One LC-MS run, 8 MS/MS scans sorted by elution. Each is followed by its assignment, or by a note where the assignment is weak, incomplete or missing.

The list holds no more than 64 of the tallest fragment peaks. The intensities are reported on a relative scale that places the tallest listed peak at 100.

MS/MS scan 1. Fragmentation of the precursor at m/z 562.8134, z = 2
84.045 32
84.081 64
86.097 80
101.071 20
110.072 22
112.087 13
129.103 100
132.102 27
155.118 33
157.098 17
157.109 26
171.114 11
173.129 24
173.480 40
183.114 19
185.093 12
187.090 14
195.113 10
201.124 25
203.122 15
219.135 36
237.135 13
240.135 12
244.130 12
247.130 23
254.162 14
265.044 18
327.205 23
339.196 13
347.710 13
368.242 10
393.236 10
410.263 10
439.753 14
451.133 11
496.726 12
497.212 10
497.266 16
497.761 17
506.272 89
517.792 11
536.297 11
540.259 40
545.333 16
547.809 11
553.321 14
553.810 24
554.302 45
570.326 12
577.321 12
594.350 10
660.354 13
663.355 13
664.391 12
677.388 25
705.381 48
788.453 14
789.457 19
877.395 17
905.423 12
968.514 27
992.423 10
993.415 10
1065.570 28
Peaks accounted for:
132.102  y1
219.135  y2
968.514  y9
254.162  b2
410.263  b3
594.350  b5
497.266  b9^2
201.124  y2-H2O
237.135  b2-NH3
393.236  b3-NH3
577.321  b5-NH3
705.381  b6-NH3
553.810  p-H2O^2
554.302  p-NH3^2
663.355  internal PRPSQP
84.045  Imm-Q-NH3
86.097  Imm-L/I
101.071  Imm-Q
112.087  Imm-R-NH3
Proposed peptides:
1. RPRPSQPSSL, high
Modified residues: none
Chemical formula: C47H81N17O15
Explained intensity: 33%
Bonds covered: 6 of 9
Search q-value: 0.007
Protein match: ALK tyrosine kinase receptor (ALK, Q9UM73)

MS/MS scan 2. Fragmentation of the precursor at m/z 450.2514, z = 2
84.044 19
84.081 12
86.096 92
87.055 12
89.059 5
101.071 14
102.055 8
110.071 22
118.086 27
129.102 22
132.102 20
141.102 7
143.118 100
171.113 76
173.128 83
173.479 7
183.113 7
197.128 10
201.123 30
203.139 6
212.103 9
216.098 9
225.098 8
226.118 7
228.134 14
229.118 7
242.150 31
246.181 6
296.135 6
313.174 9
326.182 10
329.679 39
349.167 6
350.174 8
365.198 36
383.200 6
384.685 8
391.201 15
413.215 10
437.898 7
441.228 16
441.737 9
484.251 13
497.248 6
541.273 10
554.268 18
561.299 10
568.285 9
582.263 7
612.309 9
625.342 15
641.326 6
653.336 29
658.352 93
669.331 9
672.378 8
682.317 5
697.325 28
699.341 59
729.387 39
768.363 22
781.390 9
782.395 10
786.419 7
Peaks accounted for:
118.086  y1
246.181  y2
561.299  y5
658.352  y6
329.679  y6^2
729.387  y7
365.198  y7^2
171.113  b2
242.150  b3
641.326  y6-NH3
383.200  b8-NH3^2
143.118  a2
441.737  p-NH3^2
212.103  internal PN
541.273  internal PNSNK
84.081  Imm-K-NH3
86.096  Imm-L/I
87.055  Imm-N
Proposed peptides:
1. GLAPNSNKV, high
Modified residues: none
Chemical formula: C38H66N12O13
Explained intensity: 48%
Bonds covered: 5 of 8
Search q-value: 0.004
Protein match: BRD4-interacting chromatin-remodeling complex-associated protein-like (BICRAL, Q6AI39)
Probably co-isolated: SLSQASHAV, 2+, precursor 450.23. Ions: b2 201.123, y3 326.182, y4 413.215, y5 484.251, y6 612.309, y7 699.341

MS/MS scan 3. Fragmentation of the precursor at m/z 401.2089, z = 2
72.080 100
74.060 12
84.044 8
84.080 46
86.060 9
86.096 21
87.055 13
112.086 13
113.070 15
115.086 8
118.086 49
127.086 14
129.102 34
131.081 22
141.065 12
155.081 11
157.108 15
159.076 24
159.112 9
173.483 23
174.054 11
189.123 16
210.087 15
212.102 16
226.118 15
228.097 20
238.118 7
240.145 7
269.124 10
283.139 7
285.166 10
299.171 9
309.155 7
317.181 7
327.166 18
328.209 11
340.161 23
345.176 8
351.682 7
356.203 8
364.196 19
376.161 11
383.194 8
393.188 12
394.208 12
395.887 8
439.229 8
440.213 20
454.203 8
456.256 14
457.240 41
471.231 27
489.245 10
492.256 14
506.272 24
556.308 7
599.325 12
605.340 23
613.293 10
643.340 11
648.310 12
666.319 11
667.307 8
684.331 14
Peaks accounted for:
118.086  y1
189.123  y2
457.240  y5
556.308  y6
643.340  y7
159.076  b2
345.176  b4
613.293  b7
684.331  b8
383.194  y4-NH3
440.213  y5-NH3
141.065  b2-H2O
228.097  b3-H2O
327.166  b4-H2O
666.319  b8-H2O
667.307  b8-NH3
131.081  a2
317.181  a4
269.124  internal GPN
283.139  internal PNA
340.161  internal GPNA
72.080  Imm-V
74.060  Imm-T
87.055  Imm-N
Proposed peptides:
1. GTSVGPNAV, high
Modified residues: none
Chemical formula: C33H56N10O13
Explained intensity: 46%
Bonds covered: 5 of 8
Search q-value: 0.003
Protein match: Transcription factor HES-1 (HES1, Q14469)

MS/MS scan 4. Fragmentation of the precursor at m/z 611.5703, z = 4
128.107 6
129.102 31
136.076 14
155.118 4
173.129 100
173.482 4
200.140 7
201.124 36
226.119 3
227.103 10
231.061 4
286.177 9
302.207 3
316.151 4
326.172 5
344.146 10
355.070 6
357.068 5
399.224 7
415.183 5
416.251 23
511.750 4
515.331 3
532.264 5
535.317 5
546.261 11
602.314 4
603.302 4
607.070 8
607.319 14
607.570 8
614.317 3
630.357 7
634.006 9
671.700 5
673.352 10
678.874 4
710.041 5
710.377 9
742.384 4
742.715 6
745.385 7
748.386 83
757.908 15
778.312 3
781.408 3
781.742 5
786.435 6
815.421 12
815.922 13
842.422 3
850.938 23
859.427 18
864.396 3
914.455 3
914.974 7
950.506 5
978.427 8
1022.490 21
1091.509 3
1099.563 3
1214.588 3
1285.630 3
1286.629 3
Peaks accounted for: none
Proposed peptides: no confident match

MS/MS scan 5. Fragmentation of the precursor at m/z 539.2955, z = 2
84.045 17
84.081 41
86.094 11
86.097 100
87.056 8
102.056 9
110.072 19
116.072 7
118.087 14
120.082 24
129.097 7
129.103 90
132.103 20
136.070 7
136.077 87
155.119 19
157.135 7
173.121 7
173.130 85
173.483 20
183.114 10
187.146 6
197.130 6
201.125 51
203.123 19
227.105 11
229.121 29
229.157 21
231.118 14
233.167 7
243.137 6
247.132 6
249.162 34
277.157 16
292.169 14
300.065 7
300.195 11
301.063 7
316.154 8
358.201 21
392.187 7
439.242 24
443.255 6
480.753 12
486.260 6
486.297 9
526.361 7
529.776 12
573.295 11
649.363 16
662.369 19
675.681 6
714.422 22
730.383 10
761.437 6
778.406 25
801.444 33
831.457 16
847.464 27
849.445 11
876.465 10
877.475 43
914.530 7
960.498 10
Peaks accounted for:
132.103  y1
358.201  y3
486.297  y4
649.363  y5
778.406  y6
877.475  y7
439.242  y7^2
201.125  b2
300.195  b3
243.137  y2-H2O
183.114  b2-H2O
173.130  a2
227.105  internal PE
229.121  internal VE
292.169  internal YK
392.187  internal VEY
84.045  Imm-E-H2O
84.081  Imm-K-NH3
86.097  Imm-L/I
102.056  Imm-E
136.077  Imm-Y
Proposed peptides:
1. SLVEYKPEL, high
Modified residues: none
Chemical formula: C50H80N10O16
Explained intensity: 51%
Bonds covered: 6 of 8
Probably co-isolated: VMFKEPVEV, 2+, precursor 539.29. Ions: y1 118.087, b2 231.118, y2 247.132, y4 443.255, b7 831.457, y7 847.464, b8 960.498

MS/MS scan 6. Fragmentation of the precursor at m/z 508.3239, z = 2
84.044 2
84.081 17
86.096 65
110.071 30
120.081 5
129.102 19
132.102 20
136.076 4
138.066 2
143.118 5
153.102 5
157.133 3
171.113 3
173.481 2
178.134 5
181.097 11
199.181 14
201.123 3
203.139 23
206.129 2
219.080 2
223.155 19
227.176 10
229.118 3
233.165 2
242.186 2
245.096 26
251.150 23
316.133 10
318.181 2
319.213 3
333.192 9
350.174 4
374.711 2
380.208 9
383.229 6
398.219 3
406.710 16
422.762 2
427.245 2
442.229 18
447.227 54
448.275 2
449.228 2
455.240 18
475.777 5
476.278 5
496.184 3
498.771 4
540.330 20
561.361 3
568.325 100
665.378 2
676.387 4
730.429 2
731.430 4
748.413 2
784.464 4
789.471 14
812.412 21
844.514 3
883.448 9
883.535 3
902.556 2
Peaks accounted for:
132.102  y1
448.275  y4
561.361  y5
676.387  y6
789.471  y7
902.556  y8
227.176  b2
201.123  y2-H2O
199.181  a2
84.081  Imm-K-NH3
86.096  Imm-L/I
Proposed peptides:
1. LLLDLKTSL, very high
Modified residues: none
Chemical formula: C47H86N10O14
Explained intensity: 22%
Bonds covered: 6 of 8
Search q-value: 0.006
Protein match: Zinc finger protein 106 (ZNF106, Q9H2Y7)

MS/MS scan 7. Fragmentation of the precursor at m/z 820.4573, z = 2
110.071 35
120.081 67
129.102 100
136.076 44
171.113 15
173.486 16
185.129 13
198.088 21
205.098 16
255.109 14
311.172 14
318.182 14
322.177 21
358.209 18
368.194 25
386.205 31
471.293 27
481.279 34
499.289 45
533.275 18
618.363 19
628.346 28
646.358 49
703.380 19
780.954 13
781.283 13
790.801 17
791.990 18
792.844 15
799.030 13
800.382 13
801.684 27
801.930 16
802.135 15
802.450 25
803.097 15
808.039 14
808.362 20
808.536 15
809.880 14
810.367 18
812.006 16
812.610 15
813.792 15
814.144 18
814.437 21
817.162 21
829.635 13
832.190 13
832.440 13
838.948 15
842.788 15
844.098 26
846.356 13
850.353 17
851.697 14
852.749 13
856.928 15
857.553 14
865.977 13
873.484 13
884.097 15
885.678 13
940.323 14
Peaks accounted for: none
Proposed peptides: not identified

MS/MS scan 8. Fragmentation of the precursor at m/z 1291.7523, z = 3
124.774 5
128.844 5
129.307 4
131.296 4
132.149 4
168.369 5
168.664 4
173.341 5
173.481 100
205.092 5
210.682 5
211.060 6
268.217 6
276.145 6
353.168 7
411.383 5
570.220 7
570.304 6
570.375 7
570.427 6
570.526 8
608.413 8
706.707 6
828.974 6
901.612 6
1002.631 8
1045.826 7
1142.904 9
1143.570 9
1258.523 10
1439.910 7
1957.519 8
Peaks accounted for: none
Proposed peptides: no reliable match

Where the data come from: Species of origin: Homo sapiens. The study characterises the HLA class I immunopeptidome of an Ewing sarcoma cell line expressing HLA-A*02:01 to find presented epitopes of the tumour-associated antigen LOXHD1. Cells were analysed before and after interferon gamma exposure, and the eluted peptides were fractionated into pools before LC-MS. Recorded for this sample: run type: fraction series; strain: SK-N-MC expressing HLA-A*02:01; material: cells; health: Ewing sarcoma; treatment: interferon gamma; dose: 100 IU/mL; time: 24 h; extract: HLA class I peptides (bb7.2 immunoprecipitation); fraction: 10. The peptides were measured without protease digestion. Mass spectrometer Orbitrap Fusion, fragmentation HCD.